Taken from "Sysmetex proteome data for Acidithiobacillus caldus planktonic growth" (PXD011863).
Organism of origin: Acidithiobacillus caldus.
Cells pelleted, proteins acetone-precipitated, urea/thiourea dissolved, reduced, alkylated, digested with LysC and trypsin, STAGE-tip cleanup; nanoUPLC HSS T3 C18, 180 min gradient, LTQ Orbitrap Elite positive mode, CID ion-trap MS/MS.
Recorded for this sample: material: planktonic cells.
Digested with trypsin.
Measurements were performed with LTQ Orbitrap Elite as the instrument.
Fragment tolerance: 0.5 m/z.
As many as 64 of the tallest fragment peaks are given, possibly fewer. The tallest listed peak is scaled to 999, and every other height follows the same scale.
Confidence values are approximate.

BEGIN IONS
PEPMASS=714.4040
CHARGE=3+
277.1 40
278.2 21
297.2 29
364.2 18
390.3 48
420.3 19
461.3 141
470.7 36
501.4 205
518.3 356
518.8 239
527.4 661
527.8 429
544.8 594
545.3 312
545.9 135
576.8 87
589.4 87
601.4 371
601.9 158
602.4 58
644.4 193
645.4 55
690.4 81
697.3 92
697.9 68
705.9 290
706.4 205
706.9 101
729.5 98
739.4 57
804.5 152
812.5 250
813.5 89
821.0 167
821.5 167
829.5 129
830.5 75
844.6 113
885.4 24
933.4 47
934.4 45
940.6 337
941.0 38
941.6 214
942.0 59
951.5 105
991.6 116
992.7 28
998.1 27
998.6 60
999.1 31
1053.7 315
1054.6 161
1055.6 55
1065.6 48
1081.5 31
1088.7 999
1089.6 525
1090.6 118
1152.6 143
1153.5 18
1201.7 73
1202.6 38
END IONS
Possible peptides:
1. SADRITPAKLPFDLDAGLLK | secure
Elemental formula: C97H161N25O29; Theoretical neutral mass: 2140.1892 Da; Precursor mass error: +0.5 ppm; Share of listed intensity explained: 58%; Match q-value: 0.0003; Source protein: Uncharacterized protein (BAE27_03055, A0A1E7YQC2); Residues: 9-28; Species: Acidithiobacillus caldus; Measured neutral mass: 2140.190 Da; Residues the ladder does not order: S1-T6, P7-A8, L14-D15, A16-L19
Annotated peaks:
y5	501.4
y7	729.5
y8	844.6
y9	991.6
y10	1088.7
y10^2	544.8
y11	1201.7
y11^2	601.4
b6	644.4
b8	812.5
b9	940.6
b9^2	470.7
b10	1053.7
b10^2	527.4
b15^2	821.0
b19^2	998.1
b10-H2O^2	518.3
b6 isotope	645.4
b8 isotope	813.5
y9 isotope	992.7
b10 isotope	1054.6
y10 isotope	1089.6
y11 isotope	1202.6